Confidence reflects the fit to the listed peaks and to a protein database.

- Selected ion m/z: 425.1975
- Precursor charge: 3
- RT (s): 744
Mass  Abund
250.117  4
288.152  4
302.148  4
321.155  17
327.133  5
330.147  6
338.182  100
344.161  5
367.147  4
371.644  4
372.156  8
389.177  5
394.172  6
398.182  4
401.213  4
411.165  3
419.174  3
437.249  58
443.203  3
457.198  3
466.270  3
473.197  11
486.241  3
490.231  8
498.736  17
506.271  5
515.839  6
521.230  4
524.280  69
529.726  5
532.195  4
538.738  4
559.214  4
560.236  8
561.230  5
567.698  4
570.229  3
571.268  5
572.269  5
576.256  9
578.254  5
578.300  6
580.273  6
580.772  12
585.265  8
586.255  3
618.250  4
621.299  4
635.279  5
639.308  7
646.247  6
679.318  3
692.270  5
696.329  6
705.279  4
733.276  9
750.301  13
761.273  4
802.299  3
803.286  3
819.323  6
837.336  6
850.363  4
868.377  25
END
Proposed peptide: NYKGDGDSVYR (99%)
Modified residues: none | Theoretical neutral mass: 1272.5735 Da | Precursor error: -2.2 ppm | Share of listed intensity explained: 68% | Bond coverage: 8 of 10 | Order not shown by the fragments: G4-D5, Y10-R11
Fragment annotation: 338.182: y2, 437.249: y3, 524.280: y4, 639.308: y5, 696.329: y6, 868.377: y8, 498.736: y9++, 580.273: y10++, 578.254: b5, 635.279: b6, 750.301: b7, 837.336: b8, 419.174: b8++, 321.155: y2-NH3, 506.271: y4-H2O, 621.299: y5-H2O, 850.363: y8-H2O, 490.231: y9-NH3++, 571.268: y10-H2O++, 389.177: b3-NH3, 561.230: b5-NH3, 618.250: b6-NH3, 733.276: b7-NH3, 367.147: b7-NH3++, 819.323: b8-H2O, 250.117: a2

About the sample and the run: The sample was obtained from Flavobacterium sp. F52. Sample details: strain: DSM2064 (UW101); material: whole cells; medium: minimal A medium with glucose. Proteolysis was carried out with trypsin. Instrument | Orbitrap Fusion.